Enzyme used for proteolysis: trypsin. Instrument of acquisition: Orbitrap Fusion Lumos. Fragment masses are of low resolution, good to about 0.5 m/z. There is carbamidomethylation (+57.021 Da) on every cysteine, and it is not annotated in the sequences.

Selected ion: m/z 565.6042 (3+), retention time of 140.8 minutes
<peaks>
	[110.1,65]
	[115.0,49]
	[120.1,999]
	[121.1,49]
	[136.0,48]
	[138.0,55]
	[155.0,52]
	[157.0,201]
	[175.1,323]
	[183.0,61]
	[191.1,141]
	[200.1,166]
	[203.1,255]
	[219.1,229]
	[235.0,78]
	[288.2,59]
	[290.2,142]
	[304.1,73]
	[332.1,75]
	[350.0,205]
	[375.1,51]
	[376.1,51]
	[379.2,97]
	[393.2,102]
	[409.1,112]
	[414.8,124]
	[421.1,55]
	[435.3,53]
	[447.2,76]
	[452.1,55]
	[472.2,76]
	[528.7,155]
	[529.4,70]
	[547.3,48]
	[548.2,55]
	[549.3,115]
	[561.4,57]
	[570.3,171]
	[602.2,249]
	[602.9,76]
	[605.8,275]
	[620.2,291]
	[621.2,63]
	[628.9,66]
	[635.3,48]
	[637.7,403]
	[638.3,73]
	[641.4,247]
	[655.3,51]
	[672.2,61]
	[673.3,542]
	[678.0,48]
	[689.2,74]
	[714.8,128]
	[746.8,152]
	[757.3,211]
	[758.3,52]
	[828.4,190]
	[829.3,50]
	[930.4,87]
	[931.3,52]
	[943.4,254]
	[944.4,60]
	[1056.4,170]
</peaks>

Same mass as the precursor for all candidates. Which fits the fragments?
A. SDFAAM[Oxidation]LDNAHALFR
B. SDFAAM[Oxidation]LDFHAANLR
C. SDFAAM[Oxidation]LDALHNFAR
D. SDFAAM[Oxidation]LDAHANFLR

Best fit: D

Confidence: 99%
Explained peaks:
110.1 imm. H
120.1 imm. F
157.0 y1-H2O
175.1 y1
203.1 b2
288.2 y2
332.1 b3-H2O
350.0 b3
379.2 y6++
414.8 y7++
421.1 b4
435.3 y3
472.2 y8++
528.7 y9++
549.3 y4
602.2 y10++ or y5-H2O
620.2 y5
621.2 y5 13C
637.7 y11++
673.3 y12++
746.8 y13++
757.3 y6
758.3 y6 13C
828.4 y7
829.3 y7 13C
943.4 y8
944.4 y8 13C
1056.4 y9